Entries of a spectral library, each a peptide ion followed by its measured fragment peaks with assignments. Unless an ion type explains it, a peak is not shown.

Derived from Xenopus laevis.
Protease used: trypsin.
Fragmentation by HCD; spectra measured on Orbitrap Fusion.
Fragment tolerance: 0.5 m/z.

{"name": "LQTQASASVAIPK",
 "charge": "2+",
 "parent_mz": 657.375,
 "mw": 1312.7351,
 "masses": [129.04,147.18,225.13,242.17,244.09,343.13,357.16,428.23,510.30,648.68,772.43,843.48,971.63,1072.63,1073.53],
 "heights": [1.00,0.18,0.29,0.57,0.94,0.14,0.14,0.12,0.14,0.19,0.23,0.29,0.16,0.43,0.28],
 "annotation": ["y1-18","y1","b2-17","b2","y2","b3","y3","y4","y5-17","precursor-18(2+)","y8","y9","y10","y11","y11+i"]}
Certainty: firm, 99%